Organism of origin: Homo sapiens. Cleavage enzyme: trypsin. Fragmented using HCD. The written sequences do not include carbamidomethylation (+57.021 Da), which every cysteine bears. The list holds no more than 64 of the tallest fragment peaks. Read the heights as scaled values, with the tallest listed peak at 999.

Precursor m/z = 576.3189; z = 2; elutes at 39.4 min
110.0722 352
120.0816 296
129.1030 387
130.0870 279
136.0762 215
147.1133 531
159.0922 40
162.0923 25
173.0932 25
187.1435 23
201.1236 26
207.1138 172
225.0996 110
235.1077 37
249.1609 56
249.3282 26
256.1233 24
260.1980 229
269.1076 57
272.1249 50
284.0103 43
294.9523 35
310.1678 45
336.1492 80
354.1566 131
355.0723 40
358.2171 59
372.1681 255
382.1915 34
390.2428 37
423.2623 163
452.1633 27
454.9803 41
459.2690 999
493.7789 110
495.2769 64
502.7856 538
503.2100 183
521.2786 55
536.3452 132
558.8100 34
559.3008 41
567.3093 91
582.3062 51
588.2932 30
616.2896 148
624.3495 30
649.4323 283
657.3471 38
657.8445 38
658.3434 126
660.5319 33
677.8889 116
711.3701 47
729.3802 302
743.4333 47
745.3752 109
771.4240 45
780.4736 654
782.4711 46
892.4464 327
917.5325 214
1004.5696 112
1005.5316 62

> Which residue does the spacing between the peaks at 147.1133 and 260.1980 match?
Gap 113.0847: leucine or isoleucine (L/I), residue mass 113.0841.

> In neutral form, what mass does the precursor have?
A neutral mass of 1150.623 Da follows from (m/z − 1.00728) × 2.

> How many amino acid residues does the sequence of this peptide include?
Number of residues: 9.

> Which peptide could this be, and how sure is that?
1. FSHMLLYLK [near certain, 99%]

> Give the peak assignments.
459.2690 (y7(2+)); 780.4736 (y6); 502.7856 (y8(2+)); 147.1133 (y1); 129.1030 (y1-18); 110.0722 (Imm-H); 892.4464 (b7); 729.3802 (b6); 120.0816 (Imm-F); 649.4323 (y5); 130.0870 (y1-17); 372.1681 (b3); 260.1980 (y2); 136.0762 (Imm-Y); 917.5325 (y7); 503.2100 (b4); 207.1138 (a2); 423.2623 (y3); 616.2896 (b5); 536.3452 (y4); 354.1566 (b3-18); 1004.5696 (y8); 225.0996 (internal-SH); 493.7789 (y8-18(2+)); 567.3093 (prec-18(2+)); 495.2769 (internal-HMLL); 1005.5316 (b8); 358.2171 (internal-MLL); 269.1076 (internal-HM); 521.2786 (internal-MLLY); 711.3701 (b6-18); 390.2428 (internal-LLY); 235.1077 (b2); 382.1915 (internal-HML)

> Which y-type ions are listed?
y1, y2, y3, y4, y5, y6, y7 and y8.

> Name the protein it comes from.
Rho GTPase-activating protein 29 (ARHGAP29, Q52LW3), residues 55 to 63.

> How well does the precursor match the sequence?
The theoretical m/z is 576.3177, which gives an error of +2.0 ppm.

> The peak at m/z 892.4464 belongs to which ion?
It is b7 at m/z 892.4464: the first 7 residues (FSHMLLY), charge 1+.